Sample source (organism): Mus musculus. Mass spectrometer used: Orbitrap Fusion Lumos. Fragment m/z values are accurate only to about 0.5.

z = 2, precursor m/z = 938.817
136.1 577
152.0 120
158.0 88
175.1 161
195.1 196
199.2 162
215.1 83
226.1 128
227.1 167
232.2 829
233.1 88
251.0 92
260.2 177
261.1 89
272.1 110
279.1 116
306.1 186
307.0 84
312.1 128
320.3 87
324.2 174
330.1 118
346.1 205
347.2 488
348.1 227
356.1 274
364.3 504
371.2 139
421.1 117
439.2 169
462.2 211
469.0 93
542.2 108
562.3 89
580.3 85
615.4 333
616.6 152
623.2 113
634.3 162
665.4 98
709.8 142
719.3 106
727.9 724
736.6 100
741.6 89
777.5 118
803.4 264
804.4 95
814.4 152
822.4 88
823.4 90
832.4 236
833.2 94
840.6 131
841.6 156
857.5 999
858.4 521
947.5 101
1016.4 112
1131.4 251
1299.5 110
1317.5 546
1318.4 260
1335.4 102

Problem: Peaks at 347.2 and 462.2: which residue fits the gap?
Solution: A gap of 115.0 fits aspartate (D), residue mass 115.0.

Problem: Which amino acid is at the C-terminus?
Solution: R, that is, arginine.

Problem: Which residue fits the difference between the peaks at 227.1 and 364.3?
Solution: Observed 137.2, residue mass 137.1, matched to histidine (H).

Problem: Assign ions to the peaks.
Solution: 175.1 -> y(1), 199.2 -> a(2), 215.1 -> y(2)-17, 227.1 -> b(2), 232.2 -> y(2), 330.1 -> y(3)-17, 347.2 -> y(3), 364.3 -> b(3), 462.2 -> y(4), 615.4 -> y(11)-98^2, 634.3 -> y(6), 665.4 -> b(6), 814.4 -> b(7)-18, 823.4 -> b(14)^2, 832.4 -> b(7) or y(8)-98, 947.5 -> b(8), 1016.4 -> b(9)-98, 1317.5 -> b(12)-98, 1318.4 -> b(12)-98 isotope

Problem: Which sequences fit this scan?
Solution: LIHGEDS(ph)DS(ph)EGDDDGR (99%)

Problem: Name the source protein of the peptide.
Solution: (E3-independent) E2 ubiquitin-conjugating enzyme UBE2O (Ube2o, Q6ZPJ3), residues 76 to 91.

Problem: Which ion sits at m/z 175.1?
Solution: For m/z 175.1, the assignment is y(1): the last residue (R), charge 1+.

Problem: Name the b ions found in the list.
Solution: b2, b3, b6, b8 and b14.